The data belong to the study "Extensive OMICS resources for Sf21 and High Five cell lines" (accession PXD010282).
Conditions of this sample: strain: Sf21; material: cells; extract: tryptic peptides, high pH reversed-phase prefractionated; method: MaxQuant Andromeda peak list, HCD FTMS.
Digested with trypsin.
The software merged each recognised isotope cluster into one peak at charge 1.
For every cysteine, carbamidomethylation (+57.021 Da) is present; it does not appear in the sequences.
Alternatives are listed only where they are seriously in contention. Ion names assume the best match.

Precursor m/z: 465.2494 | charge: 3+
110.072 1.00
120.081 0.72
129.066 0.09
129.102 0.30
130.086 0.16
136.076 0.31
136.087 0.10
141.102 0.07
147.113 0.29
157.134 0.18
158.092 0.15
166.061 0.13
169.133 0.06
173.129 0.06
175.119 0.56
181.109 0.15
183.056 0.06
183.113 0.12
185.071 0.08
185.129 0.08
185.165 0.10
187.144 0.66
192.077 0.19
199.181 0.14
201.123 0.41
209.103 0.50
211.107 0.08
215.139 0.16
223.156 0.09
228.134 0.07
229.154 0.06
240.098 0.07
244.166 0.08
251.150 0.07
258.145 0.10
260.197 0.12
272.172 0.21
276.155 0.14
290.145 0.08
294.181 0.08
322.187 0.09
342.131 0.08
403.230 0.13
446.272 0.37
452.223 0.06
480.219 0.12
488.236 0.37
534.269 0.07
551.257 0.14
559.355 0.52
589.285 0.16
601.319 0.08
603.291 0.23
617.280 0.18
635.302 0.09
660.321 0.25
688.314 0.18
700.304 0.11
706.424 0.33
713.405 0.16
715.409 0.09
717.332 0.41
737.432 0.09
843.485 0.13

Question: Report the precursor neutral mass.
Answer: Mass (neutral) 1392.726 Da, computed as (m/z − 1.00728) × 3.

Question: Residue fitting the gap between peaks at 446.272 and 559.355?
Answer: The observed gap, 113.083, agrees with the residue mass of leucine or isoleucine (L/I), 113.084.

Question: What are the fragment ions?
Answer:
| m/z | ion |
|---|---|
| 110.07 | Imm-H |
| 120.08 | Imm-F |
| 158.09 | y1-17 |
| 175.12 | y1 |
| 181.11 | a2 |
| 209.10 | b2 |
| 322.19 | b3 |
| 446.27 | y4 |
| 480.22 | int(HIND) |
| 551.26 | b5 |
| 559.36 | y5 |
| 660.32 | a6 |
| 688.31 | b6 |
| 706.42 | y6 |
| 843.49 | y7 |

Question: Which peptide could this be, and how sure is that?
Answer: AHINDHFLSLAR
Estimated confidence: confident, 99%
Close rivals: nothing close

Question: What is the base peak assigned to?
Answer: The annotation at m/z 110.072 is Imm-H, which stands for the immonium ion of histidine.

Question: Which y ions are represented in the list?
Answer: y1, y4, y5, y6 and y7.